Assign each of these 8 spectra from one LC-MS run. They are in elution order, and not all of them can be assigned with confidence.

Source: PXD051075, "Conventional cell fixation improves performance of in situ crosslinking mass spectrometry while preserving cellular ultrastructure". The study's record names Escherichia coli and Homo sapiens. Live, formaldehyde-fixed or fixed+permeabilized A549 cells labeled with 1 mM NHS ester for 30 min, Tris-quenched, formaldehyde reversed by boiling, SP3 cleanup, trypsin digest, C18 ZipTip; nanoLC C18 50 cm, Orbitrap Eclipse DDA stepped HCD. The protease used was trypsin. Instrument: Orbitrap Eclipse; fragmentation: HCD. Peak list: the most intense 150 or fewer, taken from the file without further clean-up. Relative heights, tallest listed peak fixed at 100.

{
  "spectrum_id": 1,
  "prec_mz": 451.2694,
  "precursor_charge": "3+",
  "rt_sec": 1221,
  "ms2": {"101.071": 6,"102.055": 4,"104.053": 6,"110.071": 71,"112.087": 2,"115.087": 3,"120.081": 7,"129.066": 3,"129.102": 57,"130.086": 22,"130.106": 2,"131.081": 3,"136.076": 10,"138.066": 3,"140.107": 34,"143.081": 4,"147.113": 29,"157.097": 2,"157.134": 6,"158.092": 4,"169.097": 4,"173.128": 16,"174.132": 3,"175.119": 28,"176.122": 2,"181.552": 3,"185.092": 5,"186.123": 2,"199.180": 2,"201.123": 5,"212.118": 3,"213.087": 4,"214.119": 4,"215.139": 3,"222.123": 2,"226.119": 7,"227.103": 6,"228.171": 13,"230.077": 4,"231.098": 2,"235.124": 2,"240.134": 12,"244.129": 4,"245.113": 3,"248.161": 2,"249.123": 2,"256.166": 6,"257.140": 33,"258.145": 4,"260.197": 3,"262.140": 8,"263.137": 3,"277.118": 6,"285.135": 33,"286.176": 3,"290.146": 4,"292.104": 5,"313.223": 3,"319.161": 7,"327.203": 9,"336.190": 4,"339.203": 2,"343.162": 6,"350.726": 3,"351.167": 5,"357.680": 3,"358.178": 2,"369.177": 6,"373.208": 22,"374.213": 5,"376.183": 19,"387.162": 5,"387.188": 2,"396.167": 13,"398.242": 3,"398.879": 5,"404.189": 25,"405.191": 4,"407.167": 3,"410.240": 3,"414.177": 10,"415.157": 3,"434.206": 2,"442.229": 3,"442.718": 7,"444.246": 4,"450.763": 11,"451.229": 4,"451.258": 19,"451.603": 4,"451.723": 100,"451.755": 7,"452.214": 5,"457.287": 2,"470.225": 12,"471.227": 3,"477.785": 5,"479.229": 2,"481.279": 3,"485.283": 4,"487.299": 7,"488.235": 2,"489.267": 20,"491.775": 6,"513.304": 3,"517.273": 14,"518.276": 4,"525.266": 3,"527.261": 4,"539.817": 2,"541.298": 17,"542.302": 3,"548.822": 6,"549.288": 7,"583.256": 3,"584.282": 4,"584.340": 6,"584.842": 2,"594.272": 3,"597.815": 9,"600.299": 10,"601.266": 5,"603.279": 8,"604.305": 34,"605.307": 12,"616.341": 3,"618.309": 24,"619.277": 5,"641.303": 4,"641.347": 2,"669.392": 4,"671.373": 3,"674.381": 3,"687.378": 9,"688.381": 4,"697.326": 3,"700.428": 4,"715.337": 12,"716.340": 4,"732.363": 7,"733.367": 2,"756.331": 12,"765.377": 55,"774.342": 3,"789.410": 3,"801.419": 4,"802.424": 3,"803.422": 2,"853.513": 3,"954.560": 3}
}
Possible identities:
  K(prop)AAATK(prop)KPAPEK - strong, 85%
  K(prop)AAATKK(prop)PAPEK - very weak, 5%
Localization is not certain.
Annotated peaks (top candidate):
immonium E 102.055
y1-H2O 129.102
y1-NH3 130.086
y1-H2O M+1 130.106
y1 147.113
a1 157.134
a2 228.171
b2 256.166
y2-H2O 258.145
b3 327.203
y3 373.208
y3 M+1 374.213
b4 398.242
y4 444.246
y8 2+ 477.785
b5-H2O 481.279
y9 2+ 513.304
y10-H2O 2+ 539.817
y5 541.298
y5 M+1 542.302
y10 2+ 548.822
y11 2+ 584.340
y11 2+ M+1 584.842
y6 669.392
y7 853.513
y8 954.560

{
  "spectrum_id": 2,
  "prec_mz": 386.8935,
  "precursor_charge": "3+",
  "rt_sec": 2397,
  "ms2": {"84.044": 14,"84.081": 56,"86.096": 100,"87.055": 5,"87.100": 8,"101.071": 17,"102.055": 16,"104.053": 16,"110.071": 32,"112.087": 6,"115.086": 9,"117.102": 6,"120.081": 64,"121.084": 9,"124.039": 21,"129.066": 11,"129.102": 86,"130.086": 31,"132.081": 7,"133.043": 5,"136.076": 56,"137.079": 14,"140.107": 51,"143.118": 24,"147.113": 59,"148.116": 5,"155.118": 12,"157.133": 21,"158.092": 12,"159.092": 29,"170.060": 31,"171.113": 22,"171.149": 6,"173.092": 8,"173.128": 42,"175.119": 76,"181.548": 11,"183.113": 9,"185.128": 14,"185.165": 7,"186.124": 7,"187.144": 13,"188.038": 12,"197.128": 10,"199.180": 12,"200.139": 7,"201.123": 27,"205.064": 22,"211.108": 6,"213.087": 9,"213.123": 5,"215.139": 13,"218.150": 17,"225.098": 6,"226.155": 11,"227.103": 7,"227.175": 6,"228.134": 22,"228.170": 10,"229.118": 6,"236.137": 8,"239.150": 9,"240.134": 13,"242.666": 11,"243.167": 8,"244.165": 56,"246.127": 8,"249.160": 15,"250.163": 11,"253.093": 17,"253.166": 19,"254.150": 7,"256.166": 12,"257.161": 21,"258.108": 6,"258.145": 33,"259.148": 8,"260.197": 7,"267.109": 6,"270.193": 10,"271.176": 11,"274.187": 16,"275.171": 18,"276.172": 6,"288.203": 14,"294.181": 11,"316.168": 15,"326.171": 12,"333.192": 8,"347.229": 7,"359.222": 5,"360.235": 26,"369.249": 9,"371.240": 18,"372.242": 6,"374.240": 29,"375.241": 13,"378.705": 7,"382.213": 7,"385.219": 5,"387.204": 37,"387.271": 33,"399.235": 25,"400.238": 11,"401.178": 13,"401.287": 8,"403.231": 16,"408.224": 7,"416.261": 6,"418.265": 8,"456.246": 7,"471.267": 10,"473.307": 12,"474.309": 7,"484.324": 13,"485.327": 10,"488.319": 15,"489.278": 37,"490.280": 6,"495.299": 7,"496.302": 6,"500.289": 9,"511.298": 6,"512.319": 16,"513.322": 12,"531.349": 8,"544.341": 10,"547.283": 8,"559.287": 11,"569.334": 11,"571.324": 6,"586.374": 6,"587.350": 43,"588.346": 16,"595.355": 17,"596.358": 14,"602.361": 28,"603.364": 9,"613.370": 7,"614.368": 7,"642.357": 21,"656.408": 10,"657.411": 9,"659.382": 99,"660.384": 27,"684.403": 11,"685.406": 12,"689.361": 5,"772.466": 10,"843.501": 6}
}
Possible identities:
  MK(prop)ALAVEGKR - strong, 90%
Annotated peaks:
immonium E-H2O 84.044
immonium K-NH3 84.081
immonium L/I 86.096
immonium L/I M+1 87.100
immonium E 102.055
immonium M 104.053
immonium R-NH3 112.087
y1-NH3 158.092
y1 175.119
y4-H2O 2+ 236.137
internal ALA 256.166
b2 316.168
y3 360.235
internal K(prop)AL 369.249
y4-H2O 471.267
y4 489.278
y4 M+1 490.280
b4 500.289
b5 571.324
y5 588.346
y6-NH3 642.357
y6 659.382
y6 M+1 660.384
y7 772.466
y8 843.501

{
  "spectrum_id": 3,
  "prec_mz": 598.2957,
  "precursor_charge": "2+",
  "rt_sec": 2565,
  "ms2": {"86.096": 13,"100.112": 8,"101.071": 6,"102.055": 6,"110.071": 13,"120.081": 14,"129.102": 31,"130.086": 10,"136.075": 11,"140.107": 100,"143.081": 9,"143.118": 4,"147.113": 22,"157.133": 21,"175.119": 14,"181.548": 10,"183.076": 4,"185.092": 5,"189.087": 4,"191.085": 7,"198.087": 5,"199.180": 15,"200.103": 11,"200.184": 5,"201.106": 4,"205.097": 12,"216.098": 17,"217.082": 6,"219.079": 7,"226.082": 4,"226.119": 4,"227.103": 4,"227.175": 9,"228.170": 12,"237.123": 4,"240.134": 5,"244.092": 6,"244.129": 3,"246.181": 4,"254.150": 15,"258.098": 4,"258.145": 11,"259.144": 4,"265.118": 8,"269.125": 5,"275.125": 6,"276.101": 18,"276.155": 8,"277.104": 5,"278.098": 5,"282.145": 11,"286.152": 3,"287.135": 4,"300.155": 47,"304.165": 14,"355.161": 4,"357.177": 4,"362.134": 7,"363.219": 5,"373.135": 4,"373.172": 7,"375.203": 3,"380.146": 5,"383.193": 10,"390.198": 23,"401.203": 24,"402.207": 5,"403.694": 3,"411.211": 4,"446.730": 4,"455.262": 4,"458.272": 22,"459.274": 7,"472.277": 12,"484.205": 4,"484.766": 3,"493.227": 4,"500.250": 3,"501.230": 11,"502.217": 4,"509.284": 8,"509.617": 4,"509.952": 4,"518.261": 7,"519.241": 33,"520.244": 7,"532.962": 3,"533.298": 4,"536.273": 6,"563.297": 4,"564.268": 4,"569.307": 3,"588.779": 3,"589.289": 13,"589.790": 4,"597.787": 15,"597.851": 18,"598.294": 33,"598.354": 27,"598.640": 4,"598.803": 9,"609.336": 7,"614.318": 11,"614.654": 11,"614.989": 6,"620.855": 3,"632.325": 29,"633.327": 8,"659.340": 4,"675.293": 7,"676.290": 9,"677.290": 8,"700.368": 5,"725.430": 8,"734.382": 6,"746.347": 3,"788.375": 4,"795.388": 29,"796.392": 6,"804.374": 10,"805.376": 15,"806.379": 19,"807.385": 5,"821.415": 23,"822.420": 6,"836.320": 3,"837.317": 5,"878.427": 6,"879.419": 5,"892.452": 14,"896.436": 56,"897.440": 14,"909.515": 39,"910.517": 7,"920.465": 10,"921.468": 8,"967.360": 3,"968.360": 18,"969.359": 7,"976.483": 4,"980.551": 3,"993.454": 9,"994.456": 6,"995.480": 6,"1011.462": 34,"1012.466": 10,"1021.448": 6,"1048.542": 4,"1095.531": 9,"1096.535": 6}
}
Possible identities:
  K(prop)DTYIENEK - strong, 85%
Annotated peaks:
immonium L/I 86.096
immonium E 102.055
y1-H2O 129.102
y1-NH3 130.086
immonium Y 136.075
y1 147.113
a1 157.133
y2-H2O 258.145
y2 276.155
b2-H2O 282.145
b2 300.155
internal IEN 357.177
internal DTY-H2O 362.134
internal ENE 373.135
y3-NH3 373.172
internal DTY 380.146
b3-H2O 383.193
y3 390.198
b3 401.203
b3 M+1 402.207
internal DTYI 493.227
y4-H2O 501.230
y4-NH3 502.217
y4 519.241
internal YIEN 520.244
a4 536.273
b4 564.268
prec-H2O 2+ 589.289
prec-H2O 2+ M+1 589.790
prec 2+ 598.294
y5-H2O 614.318
y5 632.325
y5 M+1 633.327
b5-H2O 659.340
y6 795.388
y6 M+1 796.392
y7-H2O 878.427
y7 896.436
y7 M+1 897.440
y8-H2O 993.454
y8-H2O M+1 994.456
y8 1011.462
y8 M+1 1012.466

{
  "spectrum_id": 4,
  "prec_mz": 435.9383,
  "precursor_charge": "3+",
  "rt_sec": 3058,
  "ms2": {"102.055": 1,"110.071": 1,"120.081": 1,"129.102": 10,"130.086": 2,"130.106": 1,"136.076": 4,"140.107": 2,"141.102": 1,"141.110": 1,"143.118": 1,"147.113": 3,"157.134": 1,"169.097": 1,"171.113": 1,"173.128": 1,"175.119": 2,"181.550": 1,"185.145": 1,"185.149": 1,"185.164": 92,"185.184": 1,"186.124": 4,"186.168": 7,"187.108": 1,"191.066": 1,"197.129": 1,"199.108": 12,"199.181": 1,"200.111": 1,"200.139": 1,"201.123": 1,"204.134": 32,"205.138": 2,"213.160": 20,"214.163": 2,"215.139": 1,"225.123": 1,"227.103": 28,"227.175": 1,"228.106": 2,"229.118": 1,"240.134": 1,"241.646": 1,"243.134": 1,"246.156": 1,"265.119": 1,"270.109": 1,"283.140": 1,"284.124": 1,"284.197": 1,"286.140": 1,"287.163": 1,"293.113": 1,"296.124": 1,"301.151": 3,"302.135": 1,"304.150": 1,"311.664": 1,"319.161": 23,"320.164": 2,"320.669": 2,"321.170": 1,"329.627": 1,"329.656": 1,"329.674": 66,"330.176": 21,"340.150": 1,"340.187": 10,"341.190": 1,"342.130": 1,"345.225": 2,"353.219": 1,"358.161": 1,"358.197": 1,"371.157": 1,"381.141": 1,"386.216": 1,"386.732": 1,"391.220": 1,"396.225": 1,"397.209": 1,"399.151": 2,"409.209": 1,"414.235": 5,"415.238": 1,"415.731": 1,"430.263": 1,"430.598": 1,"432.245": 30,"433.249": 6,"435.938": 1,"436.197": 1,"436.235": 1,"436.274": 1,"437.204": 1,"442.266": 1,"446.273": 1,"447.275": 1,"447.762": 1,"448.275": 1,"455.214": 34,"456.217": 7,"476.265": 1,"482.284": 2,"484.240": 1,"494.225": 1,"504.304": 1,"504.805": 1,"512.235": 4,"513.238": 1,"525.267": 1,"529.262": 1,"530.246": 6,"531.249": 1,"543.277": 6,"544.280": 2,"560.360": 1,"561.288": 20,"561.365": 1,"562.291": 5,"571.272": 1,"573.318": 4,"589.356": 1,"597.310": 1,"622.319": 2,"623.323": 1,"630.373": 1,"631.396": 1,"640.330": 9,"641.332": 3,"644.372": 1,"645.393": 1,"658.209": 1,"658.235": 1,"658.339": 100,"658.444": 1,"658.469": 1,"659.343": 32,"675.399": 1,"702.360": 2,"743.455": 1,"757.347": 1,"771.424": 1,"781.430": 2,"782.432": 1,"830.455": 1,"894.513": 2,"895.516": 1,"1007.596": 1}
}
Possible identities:
  KGLILK(prop)DHGIR - weak, 40%
Annotated peaks:
immonium H 110.071
b3-H2O 2+ 141.102
b2-NH3 169.097
y1 175.119
b2 186.124
y4 2+ 241.646
y3 345.225
y6 2+ 391.220
prec-NH3 3+ 430.263
prec-NH3 3+ M+1 430.598
prec 3+ 435.938
prec 3+ M+1 436.274
y7 2+ 447.762
y4 482.284
y8 2+ 504.304
y8 2+ M+1 504.805
y10 2+ 589.356
y5 597.310
y6 781.430
y6 M+1 782.432
y7 894.513
y7 M+1 895.516
y8 1007.596

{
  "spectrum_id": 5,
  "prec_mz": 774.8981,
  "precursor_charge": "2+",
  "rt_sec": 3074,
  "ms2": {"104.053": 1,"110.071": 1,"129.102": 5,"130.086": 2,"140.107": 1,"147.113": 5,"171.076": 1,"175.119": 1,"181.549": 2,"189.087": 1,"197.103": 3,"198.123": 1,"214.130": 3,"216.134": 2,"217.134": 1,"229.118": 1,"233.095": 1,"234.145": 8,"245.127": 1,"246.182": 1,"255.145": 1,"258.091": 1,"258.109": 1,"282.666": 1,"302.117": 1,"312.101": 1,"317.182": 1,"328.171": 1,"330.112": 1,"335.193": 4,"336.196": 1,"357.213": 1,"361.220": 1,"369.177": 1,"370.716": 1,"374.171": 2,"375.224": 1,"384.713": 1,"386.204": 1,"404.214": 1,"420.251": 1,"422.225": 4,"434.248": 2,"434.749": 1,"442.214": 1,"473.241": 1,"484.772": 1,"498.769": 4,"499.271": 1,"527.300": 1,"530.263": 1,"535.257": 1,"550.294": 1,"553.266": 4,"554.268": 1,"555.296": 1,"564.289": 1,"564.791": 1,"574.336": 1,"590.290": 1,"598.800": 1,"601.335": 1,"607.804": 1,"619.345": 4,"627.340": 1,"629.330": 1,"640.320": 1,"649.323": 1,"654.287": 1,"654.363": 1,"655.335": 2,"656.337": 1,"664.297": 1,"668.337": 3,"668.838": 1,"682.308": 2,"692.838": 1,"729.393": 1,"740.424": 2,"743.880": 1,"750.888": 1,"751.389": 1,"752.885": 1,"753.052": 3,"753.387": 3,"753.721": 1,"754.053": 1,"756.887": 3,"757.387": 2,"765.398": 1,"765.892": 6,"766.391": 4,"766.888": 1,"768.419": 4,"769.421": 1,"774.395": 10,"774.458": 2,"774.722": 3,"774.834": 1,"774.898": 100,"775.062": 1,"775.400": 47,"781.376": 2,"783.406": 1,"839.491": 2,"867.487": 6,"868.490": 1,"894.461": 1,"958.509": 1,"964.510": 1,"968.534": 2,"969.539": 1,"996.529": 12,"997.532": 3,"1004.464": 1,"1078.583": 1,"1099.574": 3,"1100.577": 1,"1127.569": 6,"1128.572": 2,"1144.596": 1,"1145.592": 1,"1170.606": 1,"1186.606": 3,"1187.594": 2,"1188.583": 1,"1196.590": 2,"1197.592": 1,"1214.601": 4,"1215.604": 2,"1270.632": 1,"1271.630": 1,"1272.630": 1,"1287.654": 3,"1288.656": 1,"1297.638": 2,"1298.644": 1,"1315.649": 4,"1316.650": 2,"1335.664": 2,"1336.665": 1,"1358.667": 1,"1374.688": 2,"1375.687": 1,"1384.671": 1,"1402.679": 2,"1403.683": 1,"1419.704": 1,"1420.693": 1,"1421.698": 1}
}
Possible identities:
  GRPC(cam)K(prop)IVEMSTSK - strong, 90%
Annotated peaks:
immonium M 104.053
y1-H2O 129.102
y1-NH3 130.086
y1 147.113
internal ST-H2O 171.076
internal ST 189.087
b2-NH3 197.103
b2 214.130
y2-H2O 216.134
internal VE 229.118
y2 234.145
internal PC(cam) 258.091
y3-H2O 317.182
y3 335.193
y3 M+1 336.196
b6 2+ 384.713
y4-H2O 404.214
y4 422.225
b7 2+ 434.248
b7 2+ M+1 434.749
internal PC(cam)K(prop) 442.214
internal IVEM 473.241
b8 2+ 498.769
b8 2+ M+1 499.271
y5-H2O 535.257
y5 553.266
y5 M+1 554.268
internal PC(cam)K(prop)I 555.296
b9 2+ 564.289
b9 2+ M+1 564.791
b10-H2O 2+ 598.800
b10 2+ 607.804
a5 627.340
b11-H2O 2+ 649.323
internal PC(cam)K(prop)IV 654.363
b5 655.335
b5 M+1 656.337
y6-H2O 664.297
y11 2+ 668.337
y11 2+ M+1 668.838
y6 682.308
b12-H2O 2+ 692.838
a6 740.424
b6-NH3 751.389
prec-H2O 2+ 765.892
prec-H2O 2+ M+1 766.391
prec-H2O 2+ M+2 766.888
b6 768.419
b6 M+1 769.421
prec 2+ 774.898
prec 2+ M+1 775.400
y7 781.376
internal PC(cam)K(prop)IVE 783.406
a7 839.491
b7 867.487
b7 M+1 868.490
y8 894.461
a8 968.534
a8 M+1 969.539
b8 996.529
b8 M+1 997.532
y9 1078.583
a9 1099.574
a9 M+1 1100.577
b9 1127.569
b9 M+1 1128.572
a10 1186.606
b10-H2O 1196.590
b10-H2O M+1 1197.592
b10 1214.601
b10 M+1 1215.604
a11 1287.654
a11 M+1 1288.656
b11-H2O 1297.638
b11-H2O M+1 1298.644
b11 1315.649
b11 M+1 1316.650
y11 1335.664
y11 M+1 1336.665
a12 1374.688
a12 M+1 1375.687
b12-H2O 1384.671
b12 1402.679
b12 M+1 1403.683

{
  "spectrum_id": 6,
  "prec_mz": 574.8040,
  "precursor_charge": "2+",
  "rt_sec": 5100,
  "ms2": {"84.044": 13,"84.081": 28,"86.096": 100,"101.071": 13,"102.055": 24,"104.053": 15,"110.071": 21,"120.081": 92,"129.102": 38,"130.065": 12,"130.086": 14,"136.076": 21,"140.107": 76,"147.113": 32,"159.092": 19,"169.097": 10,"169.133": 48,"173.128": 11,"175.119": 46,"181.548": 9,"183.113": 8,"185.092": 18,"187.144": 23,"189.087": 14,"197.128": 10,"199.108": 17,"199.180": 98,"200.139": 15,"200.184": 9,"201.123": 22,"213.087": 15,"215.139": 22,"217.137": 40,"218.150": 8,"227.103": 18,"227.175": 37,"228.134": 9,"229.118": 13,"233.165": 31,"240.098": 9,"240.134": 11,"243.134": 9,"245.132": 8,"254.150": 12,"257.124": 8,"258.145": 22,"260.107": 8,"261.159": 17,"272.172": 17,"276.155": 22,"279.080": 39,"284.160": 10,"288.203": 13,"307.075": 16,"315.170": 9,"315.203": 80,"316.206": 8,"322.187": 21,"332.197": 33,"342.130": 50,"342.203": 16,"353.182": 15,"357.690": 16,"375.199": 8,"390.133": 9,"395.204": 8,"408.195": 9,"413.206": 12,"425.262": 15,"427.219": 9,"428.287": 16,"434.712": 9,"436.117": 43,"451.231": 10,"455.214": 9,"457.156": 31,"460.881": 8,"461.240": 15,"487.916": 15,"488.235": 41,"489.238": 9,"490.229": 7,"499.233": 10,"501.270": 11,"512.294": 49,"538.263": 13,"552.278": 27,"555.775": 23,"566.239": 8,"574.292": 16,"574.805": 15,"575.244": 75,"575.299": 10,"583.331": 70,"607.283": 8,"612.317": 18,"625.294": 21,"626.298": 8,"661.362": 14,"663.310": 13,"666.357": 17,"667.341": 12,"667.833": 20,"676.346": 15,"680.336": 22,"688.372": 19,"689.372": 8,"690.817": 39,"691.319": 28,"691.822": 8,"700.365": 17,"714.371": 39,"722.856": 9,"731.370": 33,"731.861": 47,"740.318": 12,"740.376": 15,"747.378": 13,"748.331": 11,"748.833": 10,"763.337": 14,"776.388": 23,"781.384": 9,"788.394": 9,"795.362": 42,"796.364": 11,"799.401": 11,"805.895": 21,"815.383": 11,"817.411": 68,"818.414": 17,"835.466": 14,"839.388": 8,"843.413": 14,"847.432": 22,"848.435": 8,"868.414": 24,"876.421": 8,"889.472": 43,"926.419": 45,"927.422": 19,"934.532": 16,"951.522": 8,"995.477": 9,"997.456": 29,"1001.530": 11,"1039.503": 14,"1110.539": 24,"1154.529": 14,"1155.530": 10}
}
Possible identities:
  FK(prop)EMELPAK - strong, 90%
Annotated peaks:
immonium E-H2O 84.044
immonium K-NH3 84.081
immonium L/I 86.096
immonium E 102.055
immonium M 104.053
immonium F 120.081
y1-H2O 129.102
y1-NH3 130.086
y1 147.113
y2-H2O 200.139
y2-NH3 201.123
y2 218.150
b2-NH3 315.170
y3 315.203
y3 M+1 316.206
b2 332.197
internal EME 390.133
y4 428.287
b3 461.240
y8 2+ 501.270
prec 2+ 574.805
y6 688.372
y6 M+1 689.372
y7-H2O 799.401
y7 817.411
y7 M+1 818.414
y8 1001.530

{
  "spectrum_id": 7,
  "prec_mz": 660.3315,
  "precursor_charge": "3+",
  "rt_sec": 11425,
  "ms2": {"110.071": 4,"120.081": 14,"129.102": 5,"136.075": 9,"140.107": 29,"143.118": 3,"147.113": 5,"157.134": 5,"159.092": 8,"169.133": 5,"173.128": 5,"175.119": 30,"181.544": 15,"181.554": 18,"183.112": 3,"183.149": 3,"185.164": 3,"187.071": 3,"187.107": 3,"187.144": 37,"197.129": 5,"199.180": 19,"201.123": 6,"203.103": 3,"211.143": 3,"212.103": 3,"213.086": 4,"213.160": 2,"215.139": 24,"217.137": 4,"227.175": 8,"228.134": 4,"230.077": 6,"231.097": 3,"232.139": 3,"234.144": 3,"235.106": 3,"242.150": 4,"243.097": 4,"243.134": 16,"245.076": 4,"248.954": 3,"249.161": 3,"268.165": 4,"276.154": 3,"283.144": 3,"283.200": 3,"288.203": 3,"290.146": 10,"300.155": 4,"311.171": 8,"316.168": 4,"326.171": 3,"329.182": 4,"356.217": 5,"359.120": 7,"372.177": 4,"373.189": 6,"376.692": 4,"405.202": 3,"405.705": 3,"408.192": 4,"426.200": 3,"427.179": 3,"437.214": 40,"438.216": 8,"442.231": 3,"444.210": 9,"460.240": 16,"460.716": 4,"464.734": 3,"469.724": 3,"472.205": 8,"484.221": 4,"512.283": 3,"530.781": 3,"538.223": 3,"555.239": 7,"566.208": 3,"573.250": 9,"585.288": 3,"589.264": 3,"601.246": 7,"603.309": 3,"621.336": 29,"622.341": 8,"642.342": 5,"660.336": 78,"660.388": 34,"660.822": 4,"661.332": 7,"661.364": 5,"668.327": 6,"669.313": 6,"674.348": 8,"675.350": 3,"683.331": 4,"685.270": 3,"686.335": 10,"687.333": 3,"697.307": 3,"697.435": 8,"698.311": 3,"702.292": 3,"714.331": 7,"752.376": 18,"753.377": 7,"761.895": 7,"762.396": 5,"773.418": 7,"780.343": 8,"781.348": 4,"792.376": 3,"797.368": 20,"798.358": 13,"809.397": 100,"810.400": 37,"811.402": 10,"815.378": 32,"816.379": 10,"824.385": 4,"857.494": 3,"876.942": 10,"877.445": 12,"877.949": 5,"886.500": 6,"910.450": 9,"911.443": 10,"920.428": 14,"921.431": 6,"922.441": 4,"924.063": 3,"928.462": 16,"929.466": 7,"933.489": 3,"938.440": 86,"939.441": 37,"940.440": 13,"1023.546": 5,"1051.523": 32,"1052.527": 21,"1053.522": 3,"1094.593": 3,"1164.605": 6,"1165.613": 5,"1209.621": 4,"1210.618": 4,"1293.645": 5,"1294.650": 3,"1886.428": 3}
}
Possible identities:
  TLNDELEIIEGMK(prop)FDR - strong, 90%
Annotated peaks:
immonium F 120.081
y1 175.119
internal EG 187.071
a2 187.144
b2-H2O 197.129
internal II-CO 199.180
b2 215.139
internal II 227.175
internal LN 228.134
internal ND 230.077
internal EL 243.134
internal DE 245.076
y2 290.146
internal IEG 300.155
y4 2+ 311.171
internal MK(prop) 316.168
b3 329.182
internal LEI 356.217
internal NDE 359.120
internal ELE 372.177
internal GMK(prop) 373.189
y5 2+ 376.692
y6 2+ 405.202
y6 2+ M+1 405.705
b4-H2O 426.200
b4-NH3 427.179
y3 437.214
y3 M+1 438.216
b4 444.210
y7-H2O 2+ 460.716
y7 2+ 469.724
internal LNDE 472.205
b5-H2O 555.239
b5 573.250
y4 621.336
y4 M+1 622.341
b6-H2O 668.327
b6-NH3 669.313
b6 686.335
b6 M+1 687.333
y5 752.376
y5 M+1 753.377
y6-NH3 792.376
b7-H2O 797.368
b7-NH3 798.358
y6 809.397
y6 M+1 810.400
y6 M+2 811.402
b7 815.378
b7 M+1 816.379
b8-H2O 910.450
b8-NH3 911.443
y7-H2O 920.428
y7-H2O M+1 921.431
y7-H2O M+2 922.441
b8 928.462
b8 M+1 929.466
y7 938.440
y7 M+1 939.441
y7 M+2 940.440
y8 1051.523
y8 M+1 1052.527
y8 M+2 1053.522
y9 1164.605
y9 M+1 1165.613
y10 1293.645
y10 M+1 1294.650

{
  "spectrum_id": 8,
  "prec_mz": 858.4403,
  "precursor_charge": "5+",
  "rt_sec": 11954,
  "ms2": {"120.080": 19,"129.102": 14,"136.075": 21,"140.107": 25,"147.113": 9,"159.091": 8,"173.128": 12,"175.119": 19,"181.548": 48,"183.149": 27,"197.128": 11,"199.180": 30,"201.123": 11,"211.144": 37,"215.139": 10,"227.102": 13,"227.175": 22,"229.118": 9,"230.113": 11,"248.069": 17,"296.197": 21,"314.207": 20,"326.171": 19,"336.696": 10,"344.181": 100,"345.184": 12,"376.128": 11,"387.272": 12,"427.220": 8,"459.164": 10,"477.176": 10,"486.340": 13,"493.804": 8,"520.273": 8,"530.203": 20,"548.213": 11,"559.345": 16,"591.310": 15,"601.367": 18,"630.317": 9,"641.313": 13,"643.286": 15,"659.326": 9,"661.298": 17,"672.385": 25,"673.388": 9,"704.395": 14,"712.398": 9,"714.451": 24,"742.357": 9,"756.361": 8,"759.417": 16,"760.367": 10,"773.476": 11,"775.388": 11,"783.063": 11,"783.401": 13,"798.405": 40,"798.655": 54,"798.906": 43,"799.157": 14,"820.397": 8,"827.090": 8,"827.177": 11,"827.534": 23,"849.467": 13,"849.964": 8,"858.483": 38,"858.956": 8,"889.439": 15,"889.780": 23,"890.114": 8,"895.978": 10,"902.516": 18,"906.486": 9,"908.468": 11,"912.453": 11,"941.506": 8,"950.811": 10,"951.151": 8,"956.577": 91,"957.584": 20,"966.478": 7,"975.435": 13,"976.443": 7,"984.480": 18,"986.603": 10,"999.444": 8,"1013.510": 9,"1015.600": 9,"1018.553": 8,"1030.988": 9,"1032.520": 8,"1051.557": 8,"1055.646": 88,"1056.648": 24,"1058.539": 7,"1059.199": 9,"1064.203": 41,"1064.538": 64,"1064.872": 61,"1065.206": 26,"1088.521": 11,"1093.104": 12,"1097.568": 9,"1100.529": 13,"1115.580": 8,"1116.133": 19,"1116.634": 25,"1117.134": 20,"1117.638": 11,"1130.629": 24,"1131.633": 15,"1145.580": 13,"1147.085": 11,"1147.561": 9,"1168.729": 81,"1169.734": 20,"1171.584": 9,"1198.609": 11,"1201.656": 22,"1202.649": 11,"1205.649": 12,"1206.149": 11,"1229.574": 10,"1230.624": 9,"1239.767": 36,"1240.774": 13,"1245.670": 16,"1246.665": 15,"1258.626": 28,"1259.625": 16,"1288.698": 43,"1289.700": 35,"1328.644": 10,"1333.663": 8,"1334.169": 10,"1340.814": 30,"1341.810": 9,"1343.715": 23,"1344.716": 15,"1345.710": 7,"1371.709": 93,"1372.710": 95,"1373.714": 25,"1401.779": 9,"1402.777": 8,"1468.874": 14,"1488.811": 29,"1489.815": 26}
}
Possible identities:
  ELDSITPEVLPGWK(prop)GMSVSDLADKLSTDDLNSLIAHAHR as its M+1 isotope - very weak, 35%
Annotated peaks:
immonium W 159.091
y1 175.119
a2 215.139
y6-NH3 2+ 344.181
y4 520.273
y5 591.310
b6-H2O 641.313
b6 659.326
y6 704.395
y14 2+ 775.388
y25 3+ 889.439
y25 3+ M+1 889.780
y25 3+ M+2 890.114
y16 2+ 895.978
y26 3+ 950.811
y26 3+ M+1 951.151
b9-H2O 966.478
b9 984.480
y9 1018.553
y29 3+ 1064.203
y29 3+ M+1 1064.538
y29 3+ M+2 1064.872
y29 3+ M+3 1065.206
b10 1097.568
b21-H2O 2+ 1147.085
b21-NH3 2+ 1147.561
y23-H2O 2+ 1230.624
y25 2+ 1333.663
y25 2+ M+1 1334.169